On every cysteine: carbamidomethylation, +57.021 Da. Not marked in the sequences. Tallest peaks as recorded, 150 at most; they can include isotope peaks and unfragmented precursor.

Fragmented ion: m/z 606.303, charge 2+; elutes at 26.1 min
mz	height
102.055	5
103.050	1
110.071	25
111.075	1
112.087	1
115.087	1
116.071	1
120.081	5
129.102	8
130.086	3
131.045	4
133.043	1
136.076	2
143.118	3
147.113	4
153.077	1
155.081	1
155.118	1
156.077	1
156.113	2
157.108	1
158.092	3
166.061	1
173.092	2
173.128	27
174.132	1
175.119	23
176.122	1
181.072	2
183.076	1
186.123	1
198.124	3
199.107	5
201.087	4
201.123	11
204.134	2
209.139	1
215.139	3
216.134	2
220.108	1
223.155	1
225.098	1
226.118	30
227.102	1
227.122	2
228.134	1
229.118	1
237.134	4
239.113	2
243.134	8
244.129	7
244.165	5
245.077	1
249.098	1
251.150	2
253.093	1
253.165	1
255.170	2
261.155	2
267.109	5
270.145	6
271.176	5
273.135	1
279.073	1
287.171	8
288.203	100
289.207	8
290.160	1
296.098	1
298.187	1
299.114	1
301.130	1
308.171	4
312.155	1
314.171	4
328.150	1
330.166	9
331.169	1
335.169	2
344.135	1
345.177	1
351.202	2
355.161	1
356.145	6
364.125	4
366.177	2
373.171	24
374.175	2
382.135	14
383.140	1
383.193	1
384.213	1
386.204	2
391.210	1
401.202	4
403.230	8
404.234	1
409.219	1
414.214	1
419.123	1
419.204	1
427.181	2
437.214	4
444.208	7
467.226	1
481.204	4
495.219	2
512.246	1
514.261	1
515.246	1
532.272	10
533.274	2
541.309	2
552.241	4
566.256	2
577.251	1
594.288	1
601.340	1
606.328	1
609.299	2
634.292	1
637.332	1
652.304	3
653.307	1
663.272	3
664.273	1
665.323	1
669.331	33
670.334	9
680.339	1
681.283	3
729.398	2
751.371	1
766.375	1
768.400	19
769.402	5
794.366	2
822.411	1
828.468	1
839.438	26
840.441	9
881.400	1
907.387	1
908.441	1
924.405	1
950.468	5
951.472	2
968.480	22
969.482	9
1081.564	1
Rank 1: [+43.0058]-SIEAVHEDIR
Match confidence: 99%
Could also be: -
Formula: C50H82N16O19; Theoretical neutral mass: 1210.5942 Da; Share of listed intensity explained: 74%; From protein: Thymidylate kinase (DTYMK, P23919); Residues: 183-192; Taxon: Homo sapiens; Measured neutral mass: 1210.591 Da
Peaks accounted for: 175.119 (y1), 288.203 (y2), 403.230 (y3), 532.272 (y4), 669.331 (y5), 335.169 (y5++), 768.400 (y6), 839.438 (y7), 968.480 (y8), 1081.564 (y9), 131.045 (b1), 244.129 (b2), 373.171 (b3), 444.208 (b4), 680.339 (b6), 924.405 (b8), 157.108 (y1-H2O), 158.092 (y1-NH3), 271.176 (y2-NH3), 386.204 (y3-NH3), 514.261 (y4-H2O), 515.246 (y4-NH3), 652.304 (y5-NH3), 751.371 (y6-NH3), 822.411 (y7-NH3), 950.468 (y8-H2O), 226.118 (b2-H2O), 355.161 (b3-H2O), 103.050 (a1), 216.134 (a2), 345.177 (a3), 173.092 (internal EA-CO), 183.076 (internal EA-H2O), 201.087 (internal EA), 201.123 (internal DI-CO), 209.139 (internal VH-CO), 215.139 (internal IE-CO), 229.118 (internal DI), 237.134 (internal VH), 239.113 (internal HE-CO), 243.134 (internal IE), 245.077 (internal ED), 249.098 (internal HE-H2O), 267.109 (internal HE), 308.171 (internal AVH), 314.171 (internal IEA), 364.125 (internal HED-H2O), 366.177 (internal VHE), 382.135 (internal HED), 437.214 (internal EAVH), 481.204 (internal VHED), 495.219 (internal HEDI), 102.055 (imm E), 110.071 (imm H), 112.087 (imm R-NH3), 111.075 (imm H 13C), 176.122 (y1 13C), 227.122 (b2-H2O 13C), 289.207 (y2 13C), 374.175 (b3 13C), 383.140 (internal HED 13C), 404.234 (y3 13C), 533.274 (y4 13C), 653.307 (y5-NH3 13C), 670.334 (y5 13C), 769.402 (y6 13C), 840.441 (y7 13C), 951.472 (y8-H2O 13C), 969.482 (y8 13C)

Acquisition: The sample comes from Homo sapiens. The peptides result from digestion with trypsin. MS2 fragmentation method: HCD.